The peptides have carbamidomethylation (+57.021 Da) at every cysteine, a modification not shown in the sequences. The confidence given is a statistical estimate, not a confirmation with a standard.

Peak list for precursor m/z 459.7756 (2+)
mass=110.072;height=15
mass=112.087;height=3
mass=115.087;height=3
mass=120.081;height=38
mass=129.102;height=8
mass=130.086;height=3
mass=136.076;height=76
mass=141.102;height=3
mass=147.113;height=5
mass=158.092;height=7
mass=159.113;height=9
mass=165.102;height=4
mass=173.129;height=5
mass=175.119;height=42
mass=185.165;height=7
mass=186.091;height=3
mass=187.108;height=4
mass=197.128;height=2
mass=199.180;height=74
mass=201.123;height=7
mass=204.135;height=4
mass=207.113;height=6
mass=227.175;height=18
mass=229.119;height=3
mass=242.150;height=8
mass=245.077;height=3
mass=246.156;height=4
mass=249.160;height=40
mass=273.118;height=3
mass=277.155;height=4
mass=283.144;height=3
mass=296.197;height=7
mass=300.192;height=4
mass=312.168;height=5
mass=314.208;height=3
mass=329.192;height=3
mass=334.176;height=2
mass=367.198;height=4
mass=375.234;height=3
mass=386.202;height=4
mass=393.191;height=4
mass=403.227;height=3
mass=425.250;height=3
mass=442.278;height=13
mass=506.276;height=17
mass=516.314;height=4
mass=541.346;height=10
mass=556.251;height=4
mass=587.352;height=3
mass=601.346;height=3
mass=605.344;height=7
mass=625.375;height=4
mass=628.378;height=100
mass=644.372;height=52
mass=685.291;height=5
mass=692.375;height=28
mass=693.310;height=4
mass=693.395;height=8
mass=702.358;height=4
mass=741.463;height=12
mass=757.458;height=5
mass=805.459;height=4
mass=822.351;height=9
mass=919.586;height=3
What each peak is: 175.119: y1 +R | 246.156: y2 +A | 393.191: y3 +M[Oxidation] | 506.276: y4 +L | 605.344: y5 +V | 692.375: y6 +S | 805.459: y7 +L | 227.175: b2 +LL | 314.208: b3 +S | 158.092: y1-NH3 | 329.192: y3-CH4SO | 442.278: y4-CH4SO | 541.346: y5-CH4SO | 628.378: y6-CH4SO | 741.463: y7-CH4SO | 296.197: b3-H2O | 199.180: a2 | 300.192: internal LSV | 112.087: Imm-R-NH3
Peptide call: LLSVLM[Oxidation]AR
Estimated probability: 99%
Mods: oxidation on M6; Elemental formula: C40H75N11O11S; Bonds covered: 7 of 7; Precursor neutral mass: 917.537 Da; Order not shown by the fragments: none

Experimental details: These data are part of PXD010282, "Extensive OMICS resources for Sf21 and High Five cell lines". Organisms in this study: Spodoptera frugiperda and Trichoplusia ni. Recorded for this sample: strain: Sf21; material: cells; extract: tryptic peptides, high pH reversed-phase prefractionated; method: MaxQuant Andromeda peak list, HCD FTMS. Peptides were produced with trypsin as the protease. Where isotope peaks gave a fragment's charge, it was converted to its singly charged m/z.